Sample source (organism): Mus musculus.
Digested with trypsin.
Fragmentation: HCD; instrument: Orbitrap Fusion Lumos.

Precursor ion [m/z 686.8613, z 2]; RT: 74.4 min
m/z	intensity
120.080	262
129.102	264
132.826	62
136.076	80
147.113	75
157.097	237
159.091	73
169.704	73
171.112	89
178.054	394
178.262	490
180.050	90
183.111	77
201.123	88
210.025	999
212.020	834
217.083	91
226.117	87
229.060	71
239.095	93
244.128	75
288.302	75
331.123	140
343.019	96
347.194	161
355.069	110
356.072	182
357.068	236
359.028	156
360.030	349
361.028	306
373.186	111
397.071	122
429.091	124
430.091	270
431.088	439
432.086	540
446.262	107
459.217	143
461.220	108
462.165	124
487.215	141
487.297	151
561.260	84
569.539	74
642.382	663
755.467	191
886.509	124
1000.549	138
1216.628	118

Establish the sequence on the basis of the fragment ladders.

The neutral mass of the precursor (m/z 686.8613, 2+) is 1371.708 Da.

The y series is read from the C-terminus and starts from water plus a proton (19.018):
y1 147.113: +128.095 = K
y3 347.194: +200.081 = possibly A + E (order not shown)
y4 446.262: +99.068 = V
y6 642.382: +196.120 = possibly P + V (order not shown)
y7 755.467: +113.085 = L/I
y8 886.509: +131.042 = M
y9 1000.549: +114.040 = N
y11 1216.628: +216.079 = possibly D + T, or E + S (order not shown)
The last y ion falls 156.09 short of MH+, which corresponds to possibly R, or G + V (order not shown)

Here is the b series, read from the N-terminus and starting from a proton (1.007):
b? 157.097: +156.090 = possibly R, or G + V (order not shown)
b? 244.128: +87.031 = S
b? 487.215: +243.087 = possibly D + Q, or E + N, or G + W (order not shown)

The complement of y 1000.549 lies 129.05 from b 244.128: E

Together the steps give (156.090 Da)SENML(196.120 Da)V(200.081 Da)K, with each open stretch written as its mass. L is written for L/I.

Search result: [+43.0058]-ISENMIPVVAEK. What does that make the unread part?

Gap 156.090 -> [+43.0058]-I (156.090)
Gap 196.120 -> PV (196.121)
Gap 200.081 -> AE (200.080)
Its calculated mass is 1371.707 Da, and the precursor gives 1371.708.

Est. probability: 90%
Fragment annotation: y1 147.113; y3 347.194; y4 446.262; y6 642.382; y7 755.467; y8 886.509; y9 1000.549; y11 1216.628; b1 157.097; b2 244.128; b4 487.215; b2-H2O 226.117; a1 129.102; a4 459.217; internal SEN 331.123; internal SENM 462.165